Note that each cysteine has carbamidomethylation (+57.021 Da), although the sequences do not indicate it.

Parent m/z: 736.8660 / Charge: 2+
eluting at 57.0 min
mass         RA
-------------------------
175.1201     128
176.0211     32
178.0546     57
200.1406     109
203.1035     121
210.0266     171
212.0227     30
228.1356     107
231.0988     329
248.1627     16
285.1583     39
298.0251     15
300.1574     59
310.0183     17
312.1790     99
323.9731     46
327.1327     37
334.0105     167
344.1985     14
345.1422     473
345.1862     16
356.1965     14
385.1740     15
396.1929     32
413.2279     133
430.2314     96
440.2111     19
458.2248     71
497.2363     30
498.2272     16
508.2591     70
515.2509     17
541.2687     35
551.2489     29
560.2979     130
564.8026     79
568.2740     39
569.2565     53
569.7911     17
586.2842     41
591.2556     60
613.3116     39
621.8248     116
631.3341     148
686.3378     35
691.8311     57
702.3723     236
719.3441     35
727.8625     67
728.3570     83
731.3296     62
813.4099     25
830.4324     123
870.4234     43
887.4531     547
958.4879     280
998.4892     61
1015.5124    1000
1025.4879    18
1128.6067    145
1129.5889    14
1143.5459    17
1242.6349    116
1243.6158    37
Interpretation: TENLGAGQAAFTHR
P(correct): 99%
Close rivals: none in contention
Formula: C62H97N21O21; Monoisotopic mass: 1471.7168 Da; Error: +0.4 ppm; Backbone bonds with an ion: 12 of 13; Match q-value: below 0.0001; Precursor neutral mass: 1471.717 Da
Interpreted peaks:
- 175.1201: y1
- 200.1406: internal NL-28
- 203.1035: a2
- 228.1356: internal NL
- 231.0988: b2
- 285.1583: internal NLG
- 312.1790: y2
- 327.1327: b3-18
- 345.1422: b3
- 356.1965: internal NLGA
- 413.2279: y3
- 430.2314: a4
- 440.2111: b4-18
- 458.2248: b4
- 497.2363: b5-18
- 498.2272: b5-17
- 508.2591: y10^2
- 515.2509: b5
- 560.2979: y4
- 564.8026: y11^2
- 568.2740: b6-18
- 569.2565: b6-17
- 586.2842: b6
- 621.8248: y12^2
- 631.3341: y5
- 702.3723: y6
- 727.8625: prec-18^2
- 728.3570: prec-17^2
- 813.4099: y7-17
- 830.4324: y7
- 870.4234: y8-17
- 887.4531: y8
- 958.4879: y9
- 998.4892: y10-17
- 1015.5124: y10
- 1128.6067: y11
- 1143.5459: b12-18
- 1242.6349: y12

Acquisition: The proteins had been digested by trypsin. The data come from Q Exactive.